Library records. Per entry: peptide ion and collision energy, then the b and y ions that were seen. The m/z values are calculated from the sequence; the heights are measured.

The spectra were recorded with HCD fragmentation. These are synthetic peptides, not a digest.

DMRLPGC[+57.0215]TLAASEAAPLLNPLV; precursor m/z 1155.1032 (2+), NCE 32
-----
1544.720   18.0% (b_15)
1473.682   6.0% (b_14)
1402.645   5.0% (b_13)
1273.603   2.0% (b_12)
1186.571   8.0% (b_11)
1115.534   9.0% (b_10)
1044.496   7.0% (b_9)
1040.022   2.0% (b_20^2)
991.495   2.0% (b_19^2)
934.474   5.0% (b_18^2)
931.412   2.0% (b_8)
877.932   4.0% (b_17^2)
836.524   5.0% (y_8)
830.365   2.0% (b_7)
821.390   6.0% (b_16^2)
772.863   11.0% (b_15^2)
765.487   31.0% (y_7)
737.345   17.0% (b_14^2)
701.826   4.0% (b_13^2)
637.305   3.0% (b_12^2)
593.789   8.0% (b_11^2)
516.260   12.0% (b_4)
442.266   34.0% (y_4)
403.176   7.0% (b_3)
328.223   100.0% (y_3)
231.170   15.0% (y_2)
-----

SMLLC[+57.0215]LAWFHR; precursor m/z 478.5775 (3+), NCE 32
-----
1102.562   12.0% (y_8)
989.477   66.7% (y_7)
829.447   66.7% (y_6)
716.363   100.0% (y_5)
645.326   73.3% (y_4)
608.326   20.0% (y_9^2)
551.784   24.0% (y_8^2)
495.242   40.0% (y_7^2)
459.246   46.7% (y_3)
358.685   4.0% (y_5^2)
332.164   13.3% (b_3)
323.166   4.0% (y_4^2)
312.178   25.3% (y_2)
219.080   50.7% (b_2)
175.119   41.3% (y_1)
-----

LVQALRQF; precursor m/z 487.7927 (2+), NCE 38
-----
861.494   15.0% (y_7)
762.426   100.0% (y_6)
681.441   2.0% (b_6)
634.367   64.0% (y_5)
563.330   26.0% (y_4)
450.246   16.0% (y_3)
431.251   1.0% (y_7^2)
412.255   2.0% (b_4)
341.224   11.0% (b_6^2)
294.145   6.0% (y_2)
213.160   13.0% (b_2)
166.086   6.0% (y_1)
-----

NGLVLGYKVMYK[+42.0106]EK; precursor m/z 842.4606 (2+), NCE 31
-----
1399.765   24.0% (y_11)
1300.697   50.0% (y_10)
1187.613   61.0% (y_9)
1130.591   11.0% (y_8)
967.528   20.0% (y_7)
944.556   4.0% (b_9)
839.433   28.0% (y_6)
785.439   5.0% (y_13^2)
756.928   5.0% (y_12^2)
740.365   20.0% (y_5)
700.386   14.0% (y_11^2)
650.852   11.0% (y_10^2)
609.324   21.0% (y_4)
446.261   16.0% (y_3)
384.224   25.0% (b_4)
285.156   100.0% (b_3)
276.155   6.0% (y_2)
172.072   32.0% (b_2)
147.113   13.0% (y_1)
-----

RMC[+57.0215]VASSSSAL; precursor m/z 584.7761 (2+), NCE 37
-----
1037.450   23.0% (b_10)
966.413   47.0% (b_9)
879.381   24.0% (b_8)
792.349   36.0% (b_7)
705.317   62.0% (b_6)
618.285   100.0% (b_5)
547.248   62.0% (b_4)
448.180   26.0% (b_3)
353.162   19.0% (b_6^2)
309.646   27.0% (b_5^2)
290.171   3.0% (y_3)
288.149   3.0% (b_2)
203.139   44.0% (y_2)
132.102   62.0% (y_1)
-----

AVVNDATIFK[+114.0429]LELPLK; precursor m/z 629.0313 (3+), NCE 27
-----
1501.862   4.0% (y_12)
1386.836   3.0% (y_11)
1315.798   15.0% (y_10)
1214.751   17.0% (y_9)
1101.667   41.0% (y_8)
954.598   21.0% (y_7)
857.991   100.0% (y_14^2)
813.448   5.0% (b_14^2)
808.456   50.0% (y_13^2)
764.922   2.0% (b_13^2)
751.435   18.0% (y_12^2)
712.460   31.0% (y_6)
693.921   10.0% (y_11^2)
671.336   3.0% (b_7)
658.403   4.0% (y_10^2)
643.859   3.0% (b_11^2)
607.879   4.0% (y_9^2)
599.376   22.0% (y_5)
551.337   19.0% (y_8^2)
499.251   2.0% (b_5)
477.803   9.0% (y_7^2)
470.334   24.0% (y_4)
384.224   1.0% (b_4)
357.250   47.0% (y_3)
270.181   7.0% (b_3)
260.197   3.0% (y_2)
171.113   61.0% (b_2)
147.113   10.0% (y_1)
-----

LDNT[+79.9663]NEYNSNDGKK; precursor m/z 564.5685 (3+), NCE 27
-----
1168.523   4.0% (y_10)
1054.480   3.0% (y_9)
1044.367   2.0% (b_8)
930.324   6.0% (b_7)
925.437   16.0% (y_8)
789.807   100.0% (y_13^2)
773.296   3.0% (b_13^2)
767.261   36.0% (b_6)
762.374   56.0% (y_7)
732.294   64.0% (y_12^2)
648.331   45.0% (y_6)
638.218   7.0% (b_5)
584.765   17.0% (y_10^2)
561.299   17.0% (y_5)
527.744   7.0% (y_9^2)
463.222   20.0% (y_8^2)
447.256   8.0% (y_4)
381.691   10.0% (y_7^2)
343.161   6.0% (b_3)
332.229   11.0% (y_3)
324.669   10.0% (y_6^2)
275.208   1.0% (y_2)
229.118   35.0% (b_2)
166.618   1.0% (y_3^2)
147.113   7.0% (y_1)
-----

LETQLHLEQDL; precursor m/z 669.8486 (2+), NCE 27
-----
1225.606   19.0% (y_10)
1207.595   35.0% (b_10)
1096.563   92.0% (y_9)
1092.568   48.0% (b_9)
995.516   13.0% (y_8)
964.510   57.0% (b_8)
867.457   18.0% (y_7)
835.467   21.0% (b_7)
754.373   24.0% (y_6)
722.383   30.0% (b_6)
617.314   4.0% (y_5)
604.301   61.0% (b_10^2)
585.324   6.0% (b_5)
548.785   11.0% (y_9^2)
546.788   12.0% (b_9^2)
504.230   4.0% (y_4)
482.759   6.0% (b_8^2)
472.240   10.0% (b_4)
375.187   18.0% (y_3)
344.182   12.0% (b_3)
247.129   57.0% (y_2)
243.134   100.0% (b_2)
132.102   24.0% (y_1)
-----

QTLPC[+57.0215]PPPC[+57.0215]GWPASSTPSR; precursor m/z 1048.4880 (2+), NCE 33
-----
1753.778   5.0% (y_16)
1656.726   1.0% (y_15)
1496.695   24.0% (y_14)
1399.642   12.0% (y_13)
1302.590   10.0% (y_12)
1045.506   4.0% (y_10)
933.935   3.0% (y_17^2)
877.393   8.0% (y_16^2)
828.867   4.0% (y_15^2)
802.405   21.0% (y_8)
748.851   100.0% (y_14^2)
700.325   28.0% (y_13^2)
651.798   7.0% (y_12^2)
634.315   1.0% (y_6)
547.283   1.0% (y_5)
460.251   1.0% (y_4)
440.250   1.0% (b_4)
359.204   4.0% (y_3)
343.198   5.0% (b_3)
230.114   8.0% (b_2)
175.119   1.0% (y_1)
-----

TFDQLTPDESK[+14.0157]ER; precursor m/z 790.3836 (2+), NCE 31
-----
1331.644   9.0% (y_11)
1216.617   4.0% (y_10)
1088.558   23.0% (y_9)
975.474   59.0% (y_8)
874.427   100.0% (y_7)
777.374   4.0% (y_6)
739.860   2.0% (y_12^2)
706.341   5.0% (b_6)
666.326   9.0% (y_11^2)
662.347   11.0% (y_5)
608.812   5.0% (y_10^2)
605.293   8.0% (b_5)
533.304   5.0% (y_4)
492.209   12.0% (b_4)
488.241   3.0% (y_8^2)
437.717   5.0% (y_7^2)
364.150   11.0% (b_3)
249.123   13.0% (b_2)
-----

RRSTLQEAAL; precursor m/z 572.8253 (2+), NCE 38
-----
1013.549   2.0% (b_9)
988.542   2.0% (y_9)
942.512   3.0% (b_8)
871.474   5.0% (b_7)
742.432   4.0% (b_6)
614.373   5.0% (b_5)
507.278   19.0% (b_9^2)
501.289   2.0% (b_4)
471.759   48.0% (b_8^2)
436.241   100.0% (b_7^2)
400.242   2.0% (b_3)
371.720   20.0% (b_6^2)
313.210   3.0% (b_2)
307.690   6.0% (b_5^2)
203.139   16.0% (y_2)
132.102   18.0% (y_1)
-----

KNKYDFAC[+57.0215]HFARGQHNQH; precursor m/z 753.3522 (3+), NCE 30
-----
1094.524   8.0% (y_9)
1065.477   36.0% (y_17^2)
1051.990   40.0% (b_17^2)
1027.467   4.0% (b_8)
1008.456   44.0% (y_16^2)
987.961   32.0% (b_16^2)
947.455   8.0% (y_8)
944.408   80.0% (y_15^2)
930.939   24.0% (b_15^2)
862.877   48.0% (y_14^2)
862.410   8.0% (b_14^2)
805.363   36.0% (y_13^2)
731.829   16.0% (y_12^2)
720.317   4.0% (y_6)
696.310   16.0% (y_11^2)
649.330   16.0% (b_5)
616.295   8.0% (y_10^2)
547.766   4.0% (y_9^2)
535.237   12.0% (y_4)
534.303   8.0% (b_4)
398.178   24.0% (y_3)
371.240   16.0% (b_3)
284.135   8.0% (y_2)
243.145   36.0% (b_2)
156.077   100.0% (y_1)
-----

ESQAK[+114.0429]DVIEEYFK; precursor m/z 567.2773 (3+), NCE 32
-----
1284.647   2.0% (y_9)
1042.509   21.0% (y_8)
927.482   10.0% (y_7)
872.411   16.0% (b_7)
828.414   84.0% (y_6)
773.342   8.0% (b_6)
715.330   100.0% (y_5)
678.346   4.0% (y_10^2)
658.315   4.0% (b_5)
642.827   7.0% (y_9^2)
622.294   1.0% (b_10^2)
586.287   34.0% (y_4)
457.245   42.0% (y_3)
436.709   2.0% (b_7^2)
416.178   3.0% (b_4)
414.711   6.0% (y_6^2)
358.169   12.0% (y_5^2)
345.140   3.0% (b_3)
294.181   27.0% (y_2)
217.082   3.0% (b_2)
147.113   14.0% (y_1)
-----